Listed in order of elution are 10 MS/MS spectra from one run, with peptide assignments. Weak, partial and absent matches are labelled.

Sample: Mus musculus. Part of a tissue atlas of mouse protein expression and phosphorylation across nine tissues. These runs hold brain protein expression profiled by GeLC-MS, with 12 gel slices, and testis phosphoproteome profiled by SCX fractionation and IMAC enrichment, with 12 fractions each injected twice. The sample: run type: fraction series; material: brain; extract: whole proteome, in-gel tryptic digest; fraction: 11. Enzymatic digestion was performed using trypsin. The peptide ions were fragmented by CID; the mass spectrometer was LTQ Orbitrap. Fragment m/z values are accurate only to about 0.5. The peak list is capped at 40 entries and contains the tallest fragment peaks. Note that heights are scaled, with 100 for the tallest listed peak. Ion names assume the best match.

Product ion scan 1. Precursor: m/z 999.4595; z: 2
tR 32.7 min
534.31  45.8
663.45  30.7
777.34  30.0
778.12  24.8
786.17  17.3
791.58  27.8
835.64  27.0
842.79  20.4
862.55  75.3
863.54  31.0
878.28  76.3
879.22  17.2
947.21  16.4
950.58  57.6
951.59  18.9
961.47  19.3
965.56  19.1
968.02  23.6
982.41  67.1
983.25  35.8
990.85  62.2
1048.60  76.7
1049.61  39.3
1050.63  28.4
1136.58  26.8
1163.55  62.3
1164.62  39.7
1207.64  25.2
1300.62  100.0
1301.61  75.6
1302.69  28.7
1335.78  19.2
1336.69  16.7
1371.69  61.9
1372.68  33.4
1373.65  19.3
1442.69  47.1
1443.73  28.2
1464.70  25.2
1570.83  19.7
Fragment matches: 534.31 -> y4; 663.45 -> y5; 791.58 -> y6; 862.55 -> y7; 961.47 -> y8; 1048.60 -> y9; 1163.55 -> y10; 1300.62 -> y11; 1371.69 -> y12; 1442.69 -> y13; 1570.83 -> y14; 786.17 -> y14^2; 842.79 -> y15^2; 878.28 -> y16^2; 835.64 -> b8; 950.58 -> b9; 1136.58 -> b11; 1207.64 -> b12; 1335.78 -> b13; 1464.70 -> b14; 990.85 -> parent-H2O^2; 863.54 -> y7 iso1; 951.59 -> b9 iso1; 1049.61 -> y9 iso1; 1164.62 -> y10 iso1; 1301.61 -> y11 iso1; 1336.69 -> b13 iso1; 1372.68 -> y12 iso1; 1443.73 -> y13 iso1
Peptide call: NEAIQAAHDSVAQEGQC(+71.04)R
Confidence: 0.70
Precursor neutral mass: 1996.904 Da

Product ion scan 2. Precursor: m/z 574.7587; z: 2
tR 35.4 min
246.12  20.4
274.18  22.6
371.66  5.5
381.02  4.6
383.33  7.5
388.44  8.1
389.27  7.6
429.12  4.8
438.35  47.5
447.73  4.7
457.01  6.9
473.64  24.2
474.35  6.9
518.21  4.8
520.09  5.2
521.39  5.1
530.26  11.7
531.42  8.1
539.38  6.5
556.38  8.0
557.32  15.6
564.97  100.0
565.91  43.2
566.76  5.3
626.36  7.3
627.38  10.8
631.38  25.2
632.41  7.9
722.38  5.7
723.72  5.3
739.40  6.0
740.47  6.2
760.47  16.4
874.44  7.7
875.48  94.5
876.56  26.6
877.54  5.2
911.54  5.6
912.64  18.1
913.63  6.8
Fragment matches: 383.33 -> y3; 530.26 -> y4; 631.38 -> y5; 760.47 -> y6; 875.48 -> y7; 438.35 -> y7^2; 274.18 -> b2; 518.21 -> b4; 246.12 -> y2 or a2; 632.41 -> y5 iso1; 876.56 -> y7 iso1
Peptide call: SWN(+0.98)ETFHAR
Confidence: 0.99
PTMs: deamidation on N3
Precursor neutral mass: 1147.503 Da

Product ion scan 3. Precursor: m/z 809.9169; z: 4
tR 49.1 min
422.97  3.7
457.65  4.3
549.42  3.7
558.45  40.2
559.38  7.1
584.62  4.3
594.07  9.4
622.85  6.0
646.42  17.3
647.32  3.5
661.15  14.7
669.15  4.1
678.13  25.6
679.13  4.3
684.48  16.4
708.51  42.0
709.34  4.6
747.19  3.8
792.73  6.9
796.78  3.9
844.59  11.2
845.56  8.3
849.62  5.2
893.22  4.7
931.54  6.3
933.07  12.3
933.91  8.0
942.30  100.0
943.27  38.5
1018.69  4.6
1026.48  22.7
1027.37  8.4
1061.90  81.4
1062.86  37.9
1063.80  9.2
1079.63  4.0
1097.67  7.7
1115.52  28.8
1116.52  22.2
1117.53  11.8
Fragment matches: 844.59 -> y8; 422.97 -> y8^2; 931.54 -> y9; 1018.69 -> y10; 1115.52 -> y11; 558.45 -> y11^2; 594.07 -> y12^2; 678.13 -> y14^2; 942.30 -> b18^2; 661.15 -> b19^3; 1026.48 -> b20^2; 1061.90 -> b21^2; 708.51 -> b21^3; 1097.67 -> y11-H2O; 933.07 -> b18-H2O^2; 1116.52 -> y11 iso1
Peptide call: ADPVLLNN(+0.98)HSNLKPAPTVPAAPSSPDATSEPK
Confidence: 0.35
Other candidates: ADPVLLN(+0.98)NHSNLKPAPTVPAAPSSPDATSEPK (0.35); ADPVLLNNHSN(+0.98)LKPAPTVPAAPSSPDATSEPK (0.10)
Same sequence; the site is what is uncertain.
Precursor neutral mass: 3235.638 Da

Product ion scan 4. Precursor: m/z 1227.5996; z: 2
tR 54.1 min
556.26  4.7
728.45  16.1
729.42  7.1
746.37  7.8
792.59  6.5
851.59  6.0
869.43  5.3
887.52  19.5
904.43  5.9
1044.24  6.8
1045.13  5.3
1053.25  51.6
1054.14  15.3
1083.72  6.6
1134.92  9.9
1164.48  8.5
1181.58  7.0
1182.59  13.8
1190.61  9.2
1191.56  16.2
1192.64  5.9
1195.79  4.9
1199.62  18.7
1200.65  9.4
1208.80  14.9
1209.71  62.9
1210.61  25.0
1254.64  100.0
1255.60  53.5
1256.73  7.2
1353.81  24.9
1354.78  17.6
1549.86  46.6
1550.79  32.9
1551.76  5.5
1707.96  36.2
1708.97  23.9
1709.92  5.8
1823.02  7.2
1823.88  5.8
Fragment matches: 792.59 -> y8; 1254.64 -> y12; 1353.81 -> y13; 1549.86 -> y15; 1707.96 -> y17; 1823.02 -> y18; 1053.25 -> y21^2; 1134.92 -> y22^2; 746.37 -> b7; 904.43 -> b9; 1199.62 -> b12; 1044.24 -> y21-H2O^2; 728.45 -> b7-H2O; 887.52 -> b9-NH3; 1181.58 -> b12-H2O; 1182.59 -> b12-NH3; 1200.65 -> b12 iso1; 1255.60 -> y12 iso1; 1354.78 -> y13 iso1; 1550.79 -> y15 iso1; 1708.97 -> y17 iso1; 1823.88 -> y18 iso1
Peptide call: QGYPANN(+0.98)GTPVVPTTYSSSVSGIR isolated at M+1
Confidence: 0.90
PTMs: deamidation on N7
Precursor neutral mass: 2453.185 Da (M+1 peak)

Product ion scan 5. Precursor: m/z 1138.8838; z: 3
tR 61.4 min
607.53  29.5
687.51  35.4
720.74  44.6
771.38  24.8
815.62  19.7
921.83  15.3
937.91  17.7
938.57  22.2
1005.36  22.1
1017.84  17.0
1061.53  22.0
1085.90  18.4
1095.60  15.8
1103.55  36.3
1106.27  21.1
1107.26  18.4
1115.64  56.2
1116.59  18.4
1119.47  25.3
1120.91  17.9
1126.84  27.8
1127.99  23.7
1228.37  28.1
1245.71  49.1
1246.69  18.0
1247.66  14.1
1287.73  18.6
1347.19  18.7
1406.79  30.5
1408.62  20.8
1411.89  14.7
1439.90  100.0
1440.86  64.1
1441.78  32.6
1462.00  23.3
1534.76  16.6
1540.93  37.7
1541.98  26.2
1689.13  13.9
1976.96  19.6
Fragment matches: 687.51 -> y7; 815.62 -> y8; 1126.84 -> y11; 607.53 -> y12^2; 1439.90 -> y14; 720.74 -> y14^2; 1540.93 -> y15; 771.38 -> y15^2; 921.83 -> y17^2; 1085.90 -> y20^2; 1228.37 -> y23^2; 1347.19 -> y25^2; 1411.89 -> y26^2; 1534.76 -> y28^2; 1115.64 -> y30^3; 1245.71 -> b11; 937.91 -> b16^2; 1061.53 -> b29^3; 1287.73 -> y24-H2O^2; 1127.99 -> y11 iso1; 1246.69 -> b11 iso1; 1440.86 -> y14 iso1; 1541.98 -> y15 iso1
Peptide call: AFQFVETHGEVC(+57.02)PAN(+0.98)WTPESPTIKPSPTASK
Confidence: 0.60
Precursor neutral mass: 3413.630 Da

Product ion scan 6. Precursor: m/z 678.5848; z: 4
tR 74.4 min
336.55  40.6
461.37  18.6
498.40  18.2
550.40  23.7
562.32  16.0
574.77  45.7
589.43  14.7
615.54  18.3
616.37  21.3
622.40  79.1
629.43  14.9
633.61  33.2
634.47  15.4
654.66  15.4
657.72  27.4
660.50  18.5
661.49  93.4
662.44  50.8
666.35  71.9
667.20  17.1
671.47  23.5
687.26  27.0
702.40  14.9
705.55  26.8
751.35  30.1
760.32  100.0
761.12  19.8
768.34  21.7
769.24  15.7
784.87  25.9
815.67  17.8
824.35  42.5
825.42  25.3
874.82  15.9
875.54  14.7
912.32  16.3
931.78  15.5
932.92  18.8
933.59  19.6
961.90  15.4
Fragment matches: 461.37 -> y4; 671.47 -> y6; 336.55 -> y6^2; 687.26 -> y12^2; 751.35 -> y13^2; 815.67 -> y14^2; 562.32 -> b4; 661.49 -> b5; 629.43 -> y11-H2O^2; 662.44 -> b5 iso1
Peptide call: YVWLVYEQEQPLSC(+57.02)DEPILSNK isolated at M+1
Confidence: 0.85
PTMs: carbamidomethylation on C14
Precursor neutral mass: 2710.310 Da (M+1 peak)

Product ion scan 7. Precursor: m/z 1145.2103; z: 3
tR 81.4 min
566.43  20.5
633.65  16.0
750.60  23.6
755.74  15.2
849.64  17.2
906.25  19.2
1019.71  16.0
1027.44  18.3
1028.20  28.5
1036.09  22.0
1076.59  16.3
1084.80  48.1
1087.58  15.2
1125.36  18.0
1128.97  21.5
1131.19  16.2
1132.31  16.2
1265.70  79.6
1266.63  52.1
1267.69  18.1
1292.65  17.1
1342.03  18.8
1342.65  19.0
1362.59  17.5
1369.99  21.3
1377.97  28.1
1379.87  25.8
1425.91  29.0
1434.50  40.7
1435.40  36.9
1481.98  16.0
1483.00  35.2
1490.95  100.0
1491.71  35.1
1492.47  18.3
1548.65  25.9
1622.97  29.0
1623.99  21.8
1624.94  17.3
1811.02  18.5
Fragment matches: 566.43 -> y4; 750.60 -> y6; 849.64 -> y7; 1265.70 -> y11; 633.65 -> y11^2; 1379.87 -> y12; 1811.02 -> y16; 906.25 -> y16^2; 1036.09 -> y18^2; 1087.58 -> b9; 755.74 -> b12^2; 1622.97 -> b13; 1084.80 -> b18^2; 1292.65 -> b22^2; 1377.97 -> b24^2; 1434.50 -> b25^2; 1490.95 -> b26^2; 1548.65 -> b27^2; 1481.98 -> b26-H2O^2; 1266.63 -> y11 iso1; 1623.99 -> b13 iso1
Peptide call: HILANFNNYQFFIGENMNPDGM(+15.99)VALLDYR isolated at M+1
Confidence: 0.80
Precursor neutral mass: 3432.609 Da (M+1 peak)

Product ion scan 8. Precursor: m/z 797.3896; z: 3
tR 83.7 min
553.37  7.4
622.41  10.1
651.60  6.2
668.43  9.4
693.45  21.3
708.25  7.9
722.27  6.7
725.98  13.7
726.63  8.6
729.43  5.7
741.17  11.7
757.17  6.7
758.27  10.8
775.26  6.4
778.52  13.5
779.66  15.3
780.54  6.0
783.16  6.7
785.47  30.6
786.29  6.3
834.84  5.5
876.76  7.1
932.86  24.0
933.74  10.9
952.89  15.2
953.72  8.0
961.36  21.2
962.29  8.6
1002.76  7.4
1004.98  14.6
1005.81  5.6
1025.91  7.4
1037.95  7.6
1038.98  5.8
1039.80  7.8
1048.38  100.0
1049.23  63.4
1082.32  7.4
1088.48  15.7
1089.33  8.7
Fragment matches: 668.43 -> y6; 785.47 -> y14^2; 834.84 -> y15^2; 932.86 -> y17^2; 622.41 -> y17^3; 1004.98 -> y19^2; 1048.38 -> y20^2; 722.27 -> b7; 961.36 -> y18^2 or b18^2
Peptide call: YMSSGPVVAMVWQ(+0.98)GLDVVHASR
Confidence: 0.85
PTMs: deamidation on Q13
Precursor neutral mass: 2389.147 Da

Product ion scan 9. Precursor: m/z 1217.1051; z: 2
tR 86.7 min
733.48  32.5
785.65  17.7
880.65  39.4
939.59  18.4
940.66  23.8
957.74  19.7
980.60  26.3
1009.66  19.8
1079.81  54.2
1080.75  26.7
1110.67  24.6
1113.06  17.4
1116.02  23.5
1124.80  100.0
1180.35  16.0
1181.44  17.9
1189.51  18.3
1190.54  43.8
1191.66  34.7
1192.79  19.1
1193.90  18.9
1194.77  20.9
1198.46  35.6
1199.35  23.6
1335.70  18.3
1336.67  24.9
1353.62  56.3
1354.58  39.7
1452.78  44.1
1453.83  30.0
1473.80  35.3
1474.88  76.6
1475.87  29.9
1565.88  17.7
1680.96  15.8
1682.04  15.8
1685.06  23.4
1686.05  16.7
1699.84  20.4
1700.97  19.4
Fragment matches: 733.48 -> y6; 880.65 -> y7; 1009.66 -> y8; 1110.67 -> y9; 1353.62 -> y11; 1452.78 -> y12; 1565.88 -> y13; 1680.96 -> y14; 1124.80 -> y19^2; 980.60 -> b9; 1079.81 -> b10; 1699.84 -> b15; 1335.70 -> y11-H2O; 1336.67 -> y11-NH3; 1080.75 -> b10 iso1; 1354.58 -> y11 iso1; 1453.83 -> y12 iso1; 1682.04 -> y14 iso1; 1700.97 -> b15 iso1
Peptide call: LAPEVLEDLVQN(+0.98)TEFSEQELK isolated at M+1
Confidence: 0.65
Other candidates: LAPEVLEDLVQ(+0.98)NTEFSEQELK isolated at M+1 (0.25)
Precursor neutral mass: 2432.196 Da (M+1 peak)

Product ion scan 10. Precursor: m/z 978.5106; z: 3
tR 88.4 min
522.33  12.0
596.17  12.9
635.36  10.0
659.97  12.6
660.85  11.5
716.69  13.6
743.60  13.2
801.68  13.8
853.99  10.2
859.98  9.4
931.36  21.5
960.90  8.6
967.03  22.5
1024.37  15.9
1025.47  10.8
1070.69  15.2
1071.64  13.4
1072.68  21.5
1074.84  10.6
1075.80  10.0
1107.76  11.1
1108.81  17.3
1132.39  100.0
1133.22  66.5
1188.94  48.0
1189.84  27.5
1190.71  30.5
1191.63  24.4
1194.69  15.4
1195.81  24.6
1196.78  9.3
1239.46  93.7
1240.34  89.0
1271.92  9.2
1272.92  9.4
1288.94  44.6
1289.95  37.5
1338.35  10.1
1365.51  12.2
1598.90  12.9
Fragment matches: 1190.71 -> y10; 659.97 -> y11^2; 716.69 -> y12^2; 801.68 -> y14^2; 931.36 -> y16^2; 1024.37 -> y17^2; 1074.84 -> y18^2; 1132.39 -> y19^2; 1188.94 -> y20^2; 1239.46 -> y21^2; 1288.94 -> y22^2; 1338.35 -> y23^2; 1191.63 -> y10 iso1
Peptide call: EEVVTIDTWMQGLLKPTC(+71.04)LYGQLPK
Confidence: 0.65
Precursor neutral mass: 2932.510 Da